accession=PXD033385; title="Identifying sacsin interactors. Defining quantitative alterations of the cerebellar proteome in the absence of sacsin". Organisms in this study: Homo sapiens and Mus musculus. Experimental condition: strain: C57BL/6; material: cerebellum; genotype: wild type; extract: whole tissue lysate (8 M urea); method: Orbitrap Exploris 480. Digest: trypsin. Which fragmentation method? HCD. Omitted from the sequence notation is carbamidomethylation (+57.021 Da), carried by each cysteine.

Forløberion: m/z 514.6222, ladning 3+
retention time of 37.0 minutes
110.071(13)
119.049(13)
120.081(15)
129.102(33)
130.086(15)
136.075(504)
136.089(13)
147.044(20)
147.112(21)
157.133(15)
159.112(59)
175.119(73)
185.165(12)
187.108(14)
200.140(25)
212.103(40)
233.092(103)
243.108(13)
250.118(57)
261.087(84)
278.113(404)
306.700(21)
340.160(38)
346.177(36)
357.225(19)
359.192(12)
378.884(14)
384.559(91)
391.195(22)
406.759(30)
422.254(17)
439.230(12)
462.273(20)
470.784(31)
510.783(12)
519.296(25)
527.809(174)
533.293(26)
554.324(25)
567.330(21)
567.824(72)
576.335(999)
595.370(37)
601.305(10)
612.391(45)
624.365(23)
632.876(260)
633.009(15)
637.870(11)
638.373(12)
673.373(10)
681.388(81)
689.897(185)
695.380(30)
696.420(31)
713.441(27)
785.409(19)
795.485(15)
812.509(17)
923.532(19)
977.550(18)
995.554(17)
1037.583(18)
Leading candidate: YNLPNQVTPLARR
Conf.: secure
Next best: none in contention
Mods: none
Calculated monoisotopic mass: 1540.8474 Da
Mass error: -1.7 ppm
Cleavages seen: 9 of 12
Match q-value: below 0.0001
Source protein: Protein bassoon (Bsn, O88737)
Organism: Mus musculus
Interpreted peaks:
110.071(13) (none)
119.049(13) (none)
120.081(15) (none)
129.102(33) (none)
130.086(15) (none)
136.075(504) (imm(Y))
136.089(13) (none)
147.044(20) (none)
147.112(21) (none)
157.133(15) (none)
159.112(59) (none)
175.119(73) (y1)
185.165(12) (none)
187.108(14) (none)
200.140(25) (none)
212.103(40) (PN internal)
233.092(103) (none)
243.108(13) (NQ internal)
250.118(57) (a2)
261.087(84) (b2-17)
278.113(404) (b2)
306.700(21) (y5^2+)
340.160(38) (PNQ internal)
346.177(36) (none)
357.225(19) (y6^2+)
359.192(12) (none)
378.884(14) (none)
384.559(91) (y10^3+)
391.195(22) (b3)
406.759(30) (y7^2+)
422.254(17) (y11^3+)
439.230(12) (NLPN internal)
462.273(20) (y8-17^2+)
470.784(31) (y8^2+)
510.783(12) (none)
519.296(25) (y9-17^2+)
527.809(174) (y9^2+)
533.293(26) (none)
554.324(25) (none)
567.330(21) (y10-18^2+)
567.824(72) (y10-17^2+)
576.335(999) (y10^2+)
595.370(37) (y5-17)
601.305(10) (none)
612.391(45) (y5)
624.365(23) (y11-17^2+)
632.876(260) (y11^2+)
633.009(15) (none)
637.870(11) (none)
638.373(12) (none)
673.373(10) (none)
681.388(81) (y12-17^2+)
689.897(185) (y12^2+)
695.380(30) (none)
696.420(31) (y6-17)
713.441(27) (y6)
785.409(19) (none)
795.485(15) (y7-17)
812.509(17) (y7)
923.532(19) (y8-17)
977.550(18) (none)
995.554(17) (none)
1037.583(18) (y9-17)